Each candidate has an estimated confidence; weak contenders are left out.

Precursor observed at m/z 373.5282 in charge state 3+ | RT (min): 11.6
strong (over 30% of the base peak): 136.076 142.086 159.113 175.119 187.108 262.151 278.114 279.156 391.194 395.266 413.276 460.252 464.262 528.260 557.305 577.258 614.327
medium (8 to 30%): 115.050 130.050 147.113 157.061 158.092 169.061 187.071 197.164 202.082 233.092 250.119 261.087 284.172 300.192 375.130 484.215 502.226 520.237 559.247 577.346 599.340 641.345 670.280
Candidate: K[Carboxymethyl]LLEGEESR [0.75]; else another sequence or form [0.25]
What each peak is: 175.119 y1, 262.151 y2, 391.194 y3, 520.237 y4, 577.258 y5, 300.192 b2, 413.276 b3, 599.340 b5, 158.092 y1-NH3, 502.226 y4-H2O, 559.247 y5-H2O, 142.086 b2-NH3^2, 395.266 b3-H2O, 159.113 a1, 169.061 int(EG-H2O), 187.071 int(EG)

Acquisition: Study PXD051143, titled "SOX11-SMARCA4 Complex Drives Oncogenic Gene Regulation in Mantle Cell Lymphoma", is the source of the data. This one is from Homo sapiens. Recorded for this sample: strain: JVM2; material: nuclear protein extract; genotype: BioID2 only (control); treatment: doxycycline 0.1 ug/mL and biotin 50 uM; time: 24 h; extract: streptavidin pull-down of biotinylated proteins. The protein sample was treated with trypsin for digestion. The peptide ions were fragmented by HCD; the mass spectrometer was Orbitrap Fusion Lumos.